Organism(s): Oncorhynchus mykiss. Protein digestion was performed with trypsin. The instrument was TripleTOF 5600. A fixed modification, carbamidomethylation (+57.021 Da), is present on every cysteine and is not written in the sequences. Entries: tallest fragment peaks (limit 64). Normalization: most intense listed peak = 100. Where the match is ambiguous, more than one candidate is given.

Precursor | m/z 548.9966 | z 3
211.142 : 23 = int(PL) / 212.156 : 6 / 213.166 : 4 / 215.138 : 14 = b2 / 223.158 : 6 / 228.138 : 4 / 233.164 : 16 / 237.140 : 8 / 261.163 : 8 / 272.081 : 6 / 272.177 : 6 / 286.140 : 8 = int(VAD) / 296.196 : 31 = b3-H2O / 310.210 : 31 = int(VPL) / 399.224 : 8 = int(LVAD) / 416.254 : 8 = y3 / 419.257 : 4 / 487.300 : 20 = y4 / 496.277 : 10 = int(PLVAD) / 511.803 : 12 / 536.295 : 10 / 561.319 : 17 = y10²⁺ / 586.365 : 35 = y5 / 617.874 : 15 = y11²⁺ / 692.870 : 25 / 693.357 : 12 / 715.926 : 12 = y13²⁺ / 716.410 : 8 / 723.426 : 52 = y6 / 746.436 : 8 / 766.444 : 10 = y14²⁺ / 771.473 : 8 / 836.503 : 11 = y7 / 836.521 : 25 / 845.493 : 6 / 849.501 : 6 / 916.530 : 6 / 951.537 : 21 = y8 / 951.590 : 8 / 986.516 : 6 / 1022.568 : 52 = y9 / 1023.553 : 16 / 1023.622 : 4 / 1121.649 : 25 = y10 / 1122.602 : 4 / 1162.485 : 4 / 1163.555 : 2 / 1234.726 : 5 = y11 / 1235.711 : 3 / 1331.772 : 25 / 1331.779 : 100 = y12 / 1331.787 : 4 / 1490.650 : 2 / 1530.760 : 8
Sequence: LTVPLVADLHVAQLR
ID confidence: 0.99
Alternatives: none found
Elemental formula: C75H129N21O20
Calculated mass: 1643.9723 Da
Explained intensity: 64%
Backbone bonds with an ion: 12 of 14
Residues whose order the peaks leave open: Q13-R15